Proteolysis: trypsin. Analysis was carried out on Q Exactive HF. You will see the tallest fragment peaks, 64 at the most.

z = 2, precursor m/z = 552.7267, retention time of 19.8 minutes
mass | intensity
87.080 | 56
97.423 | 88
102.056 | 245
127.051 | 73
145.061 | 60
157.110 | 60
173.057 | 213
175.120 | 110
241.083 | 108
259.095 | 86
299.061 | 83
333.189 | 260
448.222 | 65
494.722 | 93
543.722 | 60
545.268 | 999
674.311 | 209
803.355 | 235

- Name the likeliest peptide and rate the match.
  1) GDEEEPDSAR (0.99)

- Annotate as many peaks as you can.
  {"175.120": "y1", "333.189": "y3", "448.222": "y4", "545.268": "y5", "674.311": "y6", "803.355": "y7", "173.057": "b2", "157.110": "y1-H2O", "145.061": "a2", "543.722": "parent-H2O(2+)", "241.083": "internal EE-H2O", "259.095": "internal EE", "102.056": "immonium E"}

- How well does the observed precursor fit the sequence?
  We calculate m/z 552.7256, so the error is +1.9 ppm.

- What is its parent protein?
  PRKC apoptosis WT1 regulator protein (Pawr, Q925B0), residues 118 to 127.

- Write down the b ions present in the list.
  b2.